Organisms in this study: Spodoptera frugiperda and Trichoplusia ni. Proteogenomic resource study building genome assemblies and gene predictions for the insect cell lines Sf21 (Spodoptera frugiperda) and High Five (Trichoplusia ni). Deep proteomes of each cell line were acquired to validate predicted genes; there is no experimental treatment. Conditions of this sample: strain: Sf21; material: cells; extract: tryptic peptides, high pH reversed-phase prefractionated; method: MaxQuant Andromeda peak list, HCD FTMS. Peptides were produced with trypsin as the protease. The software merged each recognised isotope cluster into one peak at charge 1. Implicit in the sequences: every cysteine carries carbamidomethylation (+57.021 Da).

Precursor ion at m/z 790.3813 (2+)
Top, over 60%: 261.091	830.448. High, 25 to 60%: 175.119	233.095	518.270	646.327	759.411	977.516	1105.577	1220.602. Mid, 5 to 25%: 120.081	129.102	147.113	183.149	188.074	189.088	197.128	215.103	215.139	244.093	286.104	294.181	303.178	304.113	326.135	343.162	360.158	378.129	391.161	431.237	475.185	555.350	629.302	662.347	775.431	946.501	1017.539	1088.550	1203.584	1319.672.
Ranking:
1. MEVDQFALQSQQR - secure, 99%
PTMs: none
Calculated mass: 1578.7460 Da
Bonds covered: 11 of 12
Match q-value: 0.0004
Matched peaks:
imm. F	120.081
y(1)	175.119
VD internal	215.103
a(2)	233.095
DQ internal	244.093
b(2)	261.091
y(2)	303.178
VDQ internal	343.162
b(3)	360.158
DQF internal	391.161
y(3)	431.237
b(4)	475.185
y(4)	518.270
y(5)-NH3	629.302
y(5)	646.327
y(6)	759.411
y(7)	830.448
y(8)	977.516
y(9)-NH3	1088.550
y(9)	1105.577
y(10)-NH3	1203.584
y(10)	1220.602
y(11)	1319.672